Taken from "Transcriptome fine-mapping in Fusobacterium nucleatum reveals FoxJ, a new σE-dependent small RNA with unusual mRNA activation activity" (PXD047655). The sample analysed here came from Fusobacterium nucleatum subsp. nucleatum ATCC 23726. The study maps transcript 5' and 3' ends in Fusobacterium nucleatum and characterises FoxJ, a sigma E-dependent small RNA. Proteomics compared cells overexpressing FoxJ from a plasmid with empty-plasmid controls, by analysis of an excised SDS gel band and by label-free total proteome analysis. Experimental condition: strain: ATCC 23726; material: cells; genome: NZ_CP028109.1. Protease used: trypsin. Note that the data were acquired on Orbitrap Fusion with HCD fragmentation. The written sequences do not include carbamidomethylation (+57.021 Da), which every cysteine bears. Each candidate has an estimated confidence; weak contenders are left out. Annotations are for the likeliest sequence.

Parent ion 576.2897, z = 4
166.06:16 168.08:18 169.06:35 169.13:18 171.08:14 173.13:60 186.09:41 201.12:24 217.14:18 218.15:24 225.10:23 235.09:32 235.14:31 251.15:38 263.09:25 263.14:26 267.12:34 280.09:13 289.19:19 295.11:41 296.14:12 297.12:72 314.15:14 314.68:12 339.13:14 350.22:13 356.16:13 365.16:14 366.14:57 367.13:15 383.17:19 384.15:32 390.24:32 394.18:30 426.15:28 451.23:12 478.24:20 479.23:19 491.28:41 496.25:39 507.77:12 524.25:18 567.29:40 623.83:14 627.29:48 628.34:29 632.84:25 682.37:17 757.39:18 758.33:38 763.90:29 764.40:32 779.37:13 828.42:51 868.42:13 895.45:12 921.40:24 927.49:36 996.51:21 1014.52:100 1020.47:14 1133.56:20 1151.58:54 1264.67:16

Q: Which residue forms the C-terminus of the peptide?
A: Lysine (K).

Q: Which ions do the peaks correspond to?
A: 218.15 y2 | 289.19 y3 | 390.24 y4 | 491.28 y5 | 628.34 y6 | 314.68 y6(2+) | 757.39 y7 | 828.42 y8 | 927.49 y9 | 1014.52 y10 | 507.77 y10(2+) | 1151.58 y11 | 1264.67 y12 | 632.84 y12(2+) | 682.37 y13(2+) | 763.90 y14(2+) | 186.09 b2 | 314.15 b3 | 201.12 y2-17 | 996.51 y10-18 | 567.29 y11-18(2+) | 623.83 y12-18(2+) | 168.08 b2-18 | 169.06 b2-17 | 296.14 b3-18 | 297.12 b3-17 | 383.17 b4-18 | 384.15 b4-17 | 496.25 b5-18 | 627.29 b6-18 | 758.33 b7-18 | 921.40 b8-18 | 1020.47 b9-18 | 225.10 internal HS | 235.09 internal MM-28 | 235.14 internal YV-28 | 251.15 internal IH | 263.09 internal MM | 263.14 internal YV | 267.12 internal MY-28 | 295.11 internal MY | 350.22 internal VIH | 394.18 internal MYV | 426.15 internal MMY | 764.40 y14(2+) M+1

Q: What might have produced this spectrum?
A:
1. QGQSLMMYVIHSVAEHTTAAK | 99%

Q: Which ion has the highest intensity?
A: Identity of m/z 1014.52: y10 - the last 10 residues (SVAEHTTAAK), charge 1+.

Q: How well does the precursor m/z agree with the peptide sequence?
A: The calculated value is m/z 576.2884, and the resulting error is +2.2 ppm.

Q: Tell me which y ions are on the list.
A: y2, y3, y4, y5, y6, y7, y8, y9, y10, y11, y12, y13 and y14.

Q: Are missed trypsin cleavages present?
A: There are none.